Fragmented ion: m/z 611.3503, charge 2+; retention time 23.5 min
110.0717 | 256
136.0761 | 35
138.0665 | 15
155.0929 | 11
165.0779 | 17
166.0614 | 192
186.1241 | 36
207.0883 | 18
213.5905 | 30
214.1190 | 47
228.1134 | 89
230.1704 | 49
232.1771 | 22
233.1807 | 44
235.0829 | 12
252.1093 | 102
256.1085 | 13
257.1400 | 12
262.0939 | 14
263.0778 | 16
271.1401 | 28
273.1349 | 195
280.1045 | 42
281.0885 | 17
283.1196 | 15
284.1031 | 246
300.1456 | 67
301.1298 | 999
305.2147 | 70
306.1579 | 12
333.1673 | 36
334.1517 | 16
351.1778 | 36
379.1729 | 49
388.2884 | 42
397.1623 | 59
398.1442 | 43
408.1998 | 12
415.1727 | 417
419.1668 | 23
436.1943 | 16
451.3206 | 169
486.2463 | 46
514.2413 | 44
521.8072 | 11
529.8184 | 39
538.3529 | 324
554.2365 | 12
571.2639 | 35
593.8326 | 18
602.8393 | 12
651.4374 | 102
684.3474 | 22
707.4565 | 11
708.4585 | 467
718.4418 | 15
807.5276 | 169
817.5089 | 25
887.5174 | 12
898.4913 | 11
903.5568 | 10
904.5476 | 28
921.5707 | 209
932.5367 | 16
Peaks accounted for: {"110.0717": "immonium H", "136.0761": "immonium Y", "186.1241": "int. NV-CO", "214.1190": "int. NV", "252.1093": "int. HN", "271.1401": "int. NVG", "273.1349": "a2", "283.1196": "b2-H2O", "301.1298": "b2", "305.2147": "cleaved tag", "351.1778": "int. HNV", "397.1623": "b3-H2O", "398.1442": "b3-NH3", "408.1998": "int. HNVG", "415.1727": "b3", "451.3206": "y1", "486.2463": "a4", "514.2413": "b4", "529.8184": "y7(2+)", "538.3529": "y2", "554.2365": "b5-NH3", "571.2639": "b5", "602.8393": "prec-NH3(2+)", "651.4374": "y3", "684.3474": "b6", "708.4585": "y4", "807.5276": "y5", "903.5568": "y6-H2O", "904.5476": "y6-NH3", "921.5707": "y6"}
Top candidate: YHNVGLSK[TMTpro]
Reliability: confident
Monoisotopic mass: 1220.6838 Da | Matched intensity: 77% | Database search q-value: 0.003 | Protein match: Heterogeneous nuclear ribonucleoprotein D0 (HNRNPD, Q14103) | Protein positions: 244-251 | Neutral mass: 1220.686 Da | Order not fixed by the main ion series: none

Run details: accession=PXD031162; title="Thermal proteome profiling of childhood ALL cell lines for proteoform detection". Species: Homo sapiens. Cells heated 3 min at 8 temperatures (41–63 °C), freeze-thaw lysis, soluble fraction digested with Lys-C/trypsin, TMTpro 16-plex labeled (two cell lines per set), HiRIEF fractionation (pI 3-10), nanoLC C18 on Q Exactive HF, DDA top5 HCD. Conditions of this sample: material: cells; health: childhood B cell precursor acute lymphoblastic leukemia; extract: soluble protein after heat treatment; fraction: 55. Peptides were generated by digestion with trypsin. How were the spectra acquired? On Q Exactive HF, using HCD.